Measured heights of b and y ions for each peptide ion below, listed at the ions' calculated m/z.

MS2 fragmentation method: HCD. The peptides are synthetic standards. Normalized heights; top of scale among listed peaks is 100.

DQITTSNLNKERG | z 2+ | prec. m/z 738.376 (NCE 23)
232.1404 (9) [y2] 244.0928 (100) [b2] 357.1768 (35) [b3] 361.1830 (9) [y3] 458.2245 (20) [b4] 489.2780 (10) [y4] 509.7674 (4) [y9^2] 560.2913 (48) [y10^2] 603.3209 (18) [y5] 616.8333 (59) [y11^2]
680.8626 (75) [y12^2] 700.8600 (19) [b12^2] 830.4479 (11) [y7] 873.4312 (7) [b8] 917.4799 (32) [y8] 1018.5276 (40) [y9] 1119.5753 (74) [y10] 1232.6593 (18) [y11] 1244.6117 (5) [b11]

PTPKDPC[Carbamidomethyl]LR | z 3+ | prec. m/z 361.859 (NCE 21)
175.1190 (1) [y1] 199.1077 (16) [b2] 270.1448 (7) [b5^2] 273.1469 (12) [y4^2] 288.2030 (2) [y2] 394.7078 (7) [y6^2] 443.2342 (100) [y7^2] 448.2337 (3) [y3] 493.7580 (21) [y8^2] 539.2824 (1) [b5]
545.2864 (23) [y4] 660.3134 (11) [y5] 788.4083 (3) [y6]

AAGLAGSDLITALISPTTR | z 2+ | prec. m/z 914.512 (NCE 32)
143.0815 (7) [b2] 175.1190 (9) [y1] 200.1030 (40) [b3] 276.1666 (2) [y2] 313.1870 (31) [b4] 384.2242 (12) [b5] 441.2456 (5) [b6] 474.2671 (36) [y4] 528.2776 (3) [b7] 561.2991 (76) [y5]
643.3046 (13) [b8] 674.3832 (40) [y6] 756.3887 (13) [b9] 787.4672 (38) [y7] 858.5043 (34) [y8] 869.4727 (4) [b10] 959.5520 (100) [y9] 970.5204 (3) [b11] 1041.5575 (3) [b12] 1072.6361 (49) [y10]
1154.6416 (2) [b13] 1185.7201 (22) [y11] 1300.7471 (22) [y12] 1387.7792 (21) [y13] 1444.8005 (64) [y14] 1515.8376 (36) [y15]

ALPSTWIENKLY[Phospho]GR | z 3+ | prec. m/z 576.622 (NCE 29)
185.1284 (13) [b2] 294.6307 (2) [y4^2] 358.6782 (1) [y5^2] 415.6996 (9) [y6^2] 475.1701 (7) [y3] 480.2209 (2) [y7^2] 536.7630 (9) [y8^2] 588.2542 (10) [y4] 629.8026 (16) [y9^2] 680.3265 (27) [y10^2]
716.3491 (2) [y5] 723.8425 (38) [y11^2] 772.3689 (100) [y12^2] 830.3920 (4) [y6] 959.4346 (8) [y7] 1072.5187 (4) [y8]

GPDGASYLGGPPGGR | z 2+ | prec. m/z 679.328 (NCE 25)
155.0815 (6) [b2] 175.1190 (2) [y1] 232.1404 (2) [y2] 270.1085 (24) [b3] 289.1619 (4) [y3] 327.1299 (7) [b4] 386.2146 (6) [y4] 398.1670 (24) [b5] 483.2674 (29) [y5] 485.1991 (8) [b6]
540.2889 (27) [y6] 597.3104 (100) [y7] 648.2624 (12) [b7] 650.8177 (11) [y14^2] 710.3944 (58) [y8] 761.3464 (16) [b8] 818.3679 (6) [b9] 873.4577 (39) [y9] 875.3893 (8) [b10] 960.4897 (76) [y10]
1031.5269 (13) [y11] 1069.4949 (2) [b12] 1088.5483 (17) [y12] 1203.5753 (16) [y13]

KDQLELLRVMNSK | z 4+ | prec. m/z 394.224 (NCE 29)
147.1128 (21) [y1] 234.1448 (19) [y2] 244.1292 (18) [b2] 348.1878 (7) [y3] 367.7025 (9) [y6^2] 372.1878 (48) [b3] 424.2446 (44) [y7^2] 480.7866 (100) [y8^2] 485.2718 (20) [b4] 545.3079 (34) [y9^2]
614.3144 (6) [b5]

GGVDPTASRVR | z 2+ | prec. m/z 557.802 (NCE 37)
175.1190 (6) [y1] 214.1186 (5) [b3] 274.1874 (1) [y2] 329.1456 (2) [b4] 345.2063 (1) [y6^2] 393.7327 (100) [y7^2] 451.2462 (2) [y8^2] 517.3205 (1) [y4] 588.3576 (2) [y5] 689.4053 (3) [y6]
786.4581 (6) [y7] 841.4163 (1) [b9]

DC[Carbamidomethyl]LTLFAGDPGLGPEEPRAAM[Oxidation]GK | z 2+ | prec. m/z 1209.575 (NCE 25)
603.2807 (14) [b5] 713.3614 (7) [y14^2] 746.3978 (21) [y7] 750.3491 (21) [b6] 821.3862 (21) [b7] 993.4346 (57) [b9] 1152.0615 (7) [y22^2] 1158.5571 (14) [y11] 1425.7155 (100) [y14] 1597.7639 (7) [y16]